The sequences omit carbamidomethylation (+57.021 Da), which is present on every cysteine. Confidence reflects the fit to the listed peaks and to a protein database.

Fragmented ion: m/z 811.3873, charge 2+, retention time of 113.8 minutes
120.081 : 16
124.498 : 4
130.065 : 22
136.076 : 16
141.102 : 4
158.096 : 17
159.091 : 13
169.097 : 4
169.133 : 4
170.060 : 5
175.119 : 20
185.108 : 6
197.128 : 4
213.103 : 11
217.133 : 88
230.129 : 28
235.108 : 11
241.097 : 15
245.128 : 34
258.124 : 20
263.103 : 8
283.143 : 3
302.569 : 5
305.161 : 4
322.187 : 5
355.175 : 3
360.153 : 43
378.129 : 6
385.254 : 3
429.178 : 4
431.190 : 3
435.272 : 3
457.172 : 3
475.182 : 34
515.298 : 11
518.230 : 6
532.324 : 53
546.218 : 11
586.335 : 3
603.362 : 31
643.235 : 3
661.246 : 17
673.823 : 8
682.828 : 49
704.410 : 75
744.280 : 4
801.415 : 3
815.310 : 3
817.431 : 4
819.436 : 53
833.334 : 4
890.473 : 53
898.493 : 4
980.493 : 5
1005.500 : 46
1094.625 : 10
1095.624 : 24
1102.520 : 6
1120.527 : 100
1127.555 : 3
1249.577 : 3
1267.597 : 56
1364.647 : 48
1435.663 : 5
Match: WAPFDDADTAPLFR
Match probability: 99%
Modified residues: none | Molecular formula: C76H104N18O22 | Monoisotopic mass: 1620.7573 Da | Error: +1.7 ppm | Intensity explained: 83% | Bonds covered: 12 of 13 | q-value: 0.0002
Annotation:
175.12	y1
322.19	y2
435.27	y3
532.32	y4
603.36	y5
704.41	y6
819.44	y7
890.47	y8
1005.50	y9
1120.53	y10
1267.60	y11
1364.65	y12
682.83	y12^2
258.12	b2
355.18	b3
305.16	y2-NH3
515.30	y4-NH3
586.34	y5-NH3
1102.52	y10-H2O
1249.58	y11-H2O
673.82	y12-H2O^2
230.13	a2
141.10	int. AP-CO
169.10	int. AP
217.13	int. PF-CO
235.11	int. FD-CO
245.13	int. PF
263.10	int. FD
360.15	int. PFD
378.13	int. FDD
431.19	int. APFD
475.18	int. PFDD
546.22	int. PFDDA
661.25	int. PFDDAD
120.08	immonium F
159.09	immonium W

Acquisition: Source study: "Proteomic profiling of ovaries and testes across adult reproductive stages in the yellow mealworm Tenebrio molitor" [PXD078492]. In terms of species, the sample is from Tenebrio molitor. Experimental condition: material: ovary; time: 1 days post-eclosion. Digestion was done with trypsin. Recorded with HCD fragmentation (instrument: Q Exactive HF).